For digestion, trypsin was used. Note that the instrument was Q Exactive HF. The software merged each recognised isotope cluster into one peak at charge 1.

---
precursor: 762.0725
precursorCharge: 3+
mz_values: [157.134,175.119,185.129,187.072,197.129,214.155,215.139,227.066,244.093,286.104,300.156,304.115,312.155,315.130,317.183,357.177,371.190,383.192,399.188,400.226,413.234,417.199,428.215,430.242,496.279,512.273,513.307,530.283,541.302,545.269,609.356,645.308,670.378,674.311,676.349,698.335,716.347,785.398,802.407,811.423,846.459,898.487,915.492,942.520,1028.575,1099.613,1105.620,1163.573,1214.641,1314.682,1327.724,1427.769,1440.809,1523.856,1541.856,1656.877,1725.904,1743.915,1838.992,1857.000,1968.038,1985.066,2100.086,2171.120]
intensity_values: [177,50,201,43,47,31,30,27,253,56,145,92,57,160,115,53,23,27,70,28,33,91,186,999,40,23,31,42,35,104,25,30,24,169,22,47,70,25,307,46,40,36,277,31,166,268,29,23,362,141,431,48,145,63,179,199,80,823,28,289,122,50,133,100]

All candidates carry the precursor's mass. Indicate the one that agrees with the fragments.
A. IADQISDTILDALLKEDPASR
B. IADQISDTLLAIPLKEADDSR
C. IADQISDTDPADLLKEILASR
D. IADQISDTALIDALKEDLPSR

Candidate A.

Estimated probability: 0.99
Assignments:
157.134 a2
175.119 y1
185.129 b2
187.072 internal AD
197.129 internal TI-H2O
215.139 internal TI
244.093 internal DQ
286.104 internal SDT-H2O
300.156 b3
304.115 internal SDT
315.130 internal ADQ
357.177 internal DQI
417.199 internal ISDT
428.215 b4
430.242 y4
513.307 a5
541.302 b5
545.269 y5
674.311 y6
802.407 y7
915.492 y8
1028.575 y9
1099.613 y10
1214.641 y11
1327.724 y12
1440.809 y13
1523.856 y14-H2O
1541.856 y14
1656.877 y15
1725.904 y16-H2O
1743.915 y16
1838.992 y17-H2O
1857.000 y17
1968.038 y18-NH3
1985.066 y18
2100.086 y19
2171.120 y20